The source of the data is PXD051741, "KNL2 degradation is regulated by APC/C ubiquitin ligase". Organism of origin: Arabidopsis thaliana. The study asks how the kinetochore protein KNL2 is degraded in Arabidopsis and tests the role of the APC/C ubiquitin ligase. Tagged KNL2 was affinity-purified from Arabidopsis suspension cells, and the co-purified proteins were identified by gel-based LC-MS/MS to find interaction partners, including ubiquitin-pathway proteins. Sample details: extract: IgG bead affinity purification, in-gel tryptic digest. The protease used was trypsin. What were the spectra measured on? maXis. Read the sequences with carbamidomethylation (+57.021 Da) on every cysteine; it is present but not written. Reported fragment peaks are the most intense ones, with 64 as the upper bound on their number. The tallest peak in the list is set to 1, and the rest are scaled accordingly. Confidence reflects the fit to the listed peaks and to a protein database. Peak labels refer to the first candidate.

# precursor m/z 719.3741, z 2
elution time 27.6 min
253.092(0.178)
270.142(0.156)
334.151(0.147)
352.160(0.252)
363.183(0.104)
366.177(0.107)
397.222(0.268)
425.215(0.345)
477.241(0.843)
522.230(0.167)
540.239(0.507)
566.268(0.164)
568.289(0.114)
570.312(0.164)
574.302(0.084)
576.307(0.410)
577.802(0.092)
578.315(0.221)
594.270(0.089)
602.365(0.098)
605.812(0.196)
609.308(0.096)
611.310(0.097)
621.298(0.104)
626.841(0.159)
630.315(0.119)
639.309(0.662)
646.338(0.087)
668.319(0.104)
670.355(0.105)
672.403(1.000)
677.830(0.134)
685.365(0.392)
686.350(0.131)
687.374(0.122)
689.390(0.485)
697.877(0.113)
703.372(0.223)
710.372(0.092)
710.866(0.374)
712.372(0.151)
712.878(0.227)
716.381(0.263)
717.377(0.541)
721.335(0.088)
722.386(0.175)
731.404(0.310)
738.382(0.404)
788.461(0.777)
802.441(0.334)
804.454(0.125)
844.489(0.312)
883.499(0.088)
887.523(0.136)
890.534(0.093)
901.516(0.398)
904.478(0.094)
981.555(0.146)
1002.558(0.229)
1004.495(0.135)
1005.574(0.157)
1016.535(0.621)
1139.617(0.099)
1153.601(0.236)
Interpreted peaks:
602.365  y5
731.404  y6 +E
844.489  y7 +L
981.555  y8 +H
605.812  y10++ +ND
594.270  b5
566.268  a5
710.372  parent-H2O++
710.866  parent-NH3++
Candidate sequences: {"INNDHLENVTLR": "good"}
Modified residues: none
Formula: C60H100N20O21
Calculated monoisotopic mass: 1436.7372 Da
Mass error: -2.5 ppm
Explained intensity: 12%
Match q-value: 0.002
Residues the ladder does not order: I1-N2, N3-D4, N8-R12